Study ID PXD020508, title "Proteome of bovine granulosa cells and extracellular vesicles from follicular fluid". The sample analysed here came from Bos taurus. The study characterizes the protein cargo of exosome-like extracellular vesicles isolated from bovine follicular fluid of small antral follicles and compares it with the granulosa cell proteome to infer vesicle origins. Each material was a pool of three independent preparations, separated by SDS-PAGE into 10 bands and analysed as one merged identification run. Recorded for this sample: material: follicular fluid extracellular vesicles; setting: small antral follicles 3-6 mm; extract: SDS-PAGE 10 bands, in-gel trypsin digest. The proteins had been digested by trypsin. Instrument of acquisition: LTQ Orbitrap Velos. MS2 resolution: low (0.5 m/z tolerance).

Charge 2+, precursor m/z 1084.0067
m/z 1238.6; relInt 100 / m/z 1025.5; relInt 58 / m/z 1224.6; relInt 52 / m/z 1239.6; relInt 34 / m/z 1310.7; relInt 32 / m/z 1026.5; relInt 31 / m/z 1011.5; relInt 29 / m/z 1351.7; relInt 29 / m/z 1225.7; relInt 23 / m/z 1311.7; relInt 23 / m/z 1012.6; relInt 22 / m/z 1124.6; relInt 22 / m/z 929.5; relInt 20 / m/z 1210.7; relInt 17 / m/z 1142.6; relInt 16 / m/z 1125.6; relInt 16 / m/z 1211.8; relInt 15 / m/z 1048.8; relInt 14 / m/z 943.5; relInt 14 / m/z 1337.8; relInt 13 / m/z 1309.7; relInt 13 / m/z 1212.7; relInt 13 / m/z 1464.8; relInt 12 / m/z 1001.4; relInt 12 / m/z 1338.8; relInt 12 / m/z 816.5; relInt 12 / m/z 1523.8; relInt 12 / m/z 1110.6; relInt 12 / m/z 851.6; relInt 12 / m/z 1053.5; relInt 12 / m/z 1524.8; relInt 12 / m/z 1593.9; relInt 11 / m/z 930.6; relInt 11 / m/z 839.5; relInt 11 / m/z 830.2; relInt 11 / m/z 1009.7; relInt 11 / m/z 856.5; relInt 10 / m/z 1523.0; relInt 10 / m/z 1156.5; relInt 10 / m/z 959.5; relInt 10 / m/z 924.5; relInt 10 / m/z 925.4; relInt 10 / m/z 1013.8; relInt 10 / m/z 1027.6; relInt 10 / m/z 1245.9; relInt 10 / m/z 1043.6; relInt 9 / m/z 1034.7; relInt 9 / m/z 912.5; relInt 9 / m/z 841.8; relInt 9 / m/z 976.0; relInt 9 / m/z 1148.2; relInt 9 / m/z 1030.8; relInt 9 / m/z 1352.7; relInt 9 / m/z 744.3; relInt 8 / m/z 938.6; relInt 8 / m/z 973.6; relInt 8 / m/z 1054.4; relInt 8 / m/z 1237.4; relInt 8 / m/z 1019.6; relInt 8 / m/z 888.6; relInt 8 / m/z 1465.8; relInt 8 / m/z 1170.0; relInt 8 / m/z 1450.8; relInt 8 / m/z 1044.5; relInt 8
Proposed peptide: GQC(cam)DLELINVC(pam)NENSLFK
Estimated confidence: low, 40%
Precursor neutral mass: 2165.999 Da
Assigned peaks:
851.6	y7
1025.5	y8
1124.6	y9
1238.6	y10
1351.7	y11
1464.8	y12
1593.9	y13
816.5	b7
929.5	b8
1043.6	b9
1142.6	b10
912.5	b8-NH3
930.6	b8 iso1
1026.5	y8 iso1
1044.5	b9 iso1
1239.6	y10 iso1
1352.7	y11 iso1
1465.8	y12 iso1